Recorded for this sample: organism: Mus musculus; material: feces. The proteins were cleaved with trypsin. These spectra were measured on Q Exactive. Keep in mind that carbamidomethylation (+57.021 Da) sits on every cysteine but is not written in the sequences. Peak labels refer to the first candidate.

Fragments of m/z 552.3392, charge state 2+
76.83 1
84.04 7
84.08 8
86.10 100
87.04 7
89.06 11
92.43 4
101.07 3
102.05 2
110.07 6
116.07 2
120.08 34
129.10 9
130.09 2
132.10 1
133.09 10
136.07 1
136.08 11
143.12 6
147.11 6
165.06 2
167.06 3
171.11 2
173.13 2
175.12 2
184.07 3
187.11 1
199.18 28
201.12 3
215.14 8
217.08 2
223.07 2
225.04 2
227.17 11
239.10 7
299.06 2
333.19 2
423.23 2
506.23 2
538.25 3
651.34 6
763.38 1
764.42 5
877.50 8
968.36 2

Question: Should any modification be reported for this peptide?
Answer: No.

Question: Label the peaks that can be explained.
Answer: 84.04 is immonium E-H2O, 84.08 is immonium K-NH3, 86.10 is immonium L/I, 102.05 is immonium E, 120.08 is immonium F, 129.10 is y1-H2O, 130.09 is y1-NH3, 147.11 is y1, 199.18 is a2, 227.17 is b2, 423.23 is y3, 538.25 is y4, 651.34 is y5, 764.42 is y6, 877.50 is y7

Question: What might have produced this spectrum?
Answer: LIIILDFEK - firm, 99%

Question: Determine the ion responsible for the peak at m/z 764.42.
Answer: For m/z 764.42, the assignment is y6: the last 6 residues (ILDFEK), charge 1+.

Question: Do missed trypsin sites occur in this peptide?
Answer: No.

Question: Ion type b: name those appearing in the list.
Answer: b2.

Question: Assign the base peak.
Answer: That peak, m/z 86.10, is immonium L/I: the immonium ion of leucine or isoleucine.